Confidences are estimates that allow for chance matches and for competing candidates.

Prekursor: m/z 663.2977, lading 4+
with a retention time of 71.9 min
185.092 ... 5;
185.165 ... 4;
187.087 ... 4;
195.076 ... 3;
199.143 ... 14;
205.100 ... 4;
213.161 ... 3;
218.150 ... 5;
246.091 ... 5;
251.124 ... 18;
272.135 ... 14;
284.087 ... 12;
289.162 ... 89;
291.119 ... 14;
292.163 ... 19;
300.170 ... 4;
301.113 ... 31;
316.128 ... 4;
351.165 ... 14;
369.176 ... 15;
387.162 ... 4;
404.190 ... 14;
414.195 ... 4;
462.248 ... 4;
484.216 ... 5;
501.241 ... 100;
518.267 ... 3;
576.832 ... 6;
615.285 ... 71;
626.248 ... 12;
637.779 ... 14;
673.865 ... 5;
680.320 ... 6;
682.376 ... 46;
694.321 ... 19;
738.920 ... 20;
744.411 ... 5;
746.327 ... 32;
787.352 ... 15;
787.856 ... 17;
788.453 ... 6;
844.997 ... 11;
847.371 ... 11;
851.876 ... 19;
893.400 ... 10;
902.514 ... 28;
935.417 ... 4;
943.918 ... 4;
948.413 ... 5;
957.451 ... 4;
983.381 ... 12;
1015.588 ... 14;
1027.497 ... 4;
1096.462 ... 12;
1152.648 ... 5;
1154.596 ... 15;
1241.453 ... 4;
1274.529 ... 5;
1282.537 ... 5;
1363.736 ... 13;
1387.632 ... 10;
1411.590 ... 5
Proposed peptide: YKGLGEMDDHQLWETTMNPDNR
Match probability: 0.99
Lower-ranked matches: none found
Modifications: none; Theoretical neutral mass: 2649.1588 Da; Bond coverage: 11 of 21; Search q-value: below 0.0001; Precursor neutral mass: 2649.162 Da
Annotation:
mz,ion
501.241,y4
289.162,y2
615.285,y5
746.327,y6
292.163,b2
694.321,b12^2
851.876,b14^2
251.124,y4^2
787.856,b13^2 M+1
787.352,b13^2
272.135,y2-17
404.190,y3
637.779,b11^2
847.371,y7
1387.632,b12
893.400,b15-18^2
484.216,y4-17
246.091,int. MN
948.413,y8
1274.529,b11
300.170,int. LW
387.162,y3-17
316.128,int. WE
943.918,b16-18^2
Probably co-isolated: GNEIVLPNHLGTLLYHAK, charge 3, m/z 663.70; its peaks: y2 218.150, b3 301.113, b4 414.195, y8 902.514, y9 1015.588, y10 1152.648

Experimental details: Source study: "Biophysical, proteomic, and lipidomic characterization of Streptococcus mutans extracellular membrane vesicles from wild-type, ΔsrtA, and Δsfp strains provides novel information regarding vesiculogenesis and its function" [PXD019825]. Species of origin: Streptococcus mutans serotype C. Sample details: material: cytoplasmic membrane; medium: Terleckyj defined medium; genotype: srtA deletion. Proteolysis: trypsin. For these measurements the instrument was Q Exactive HF.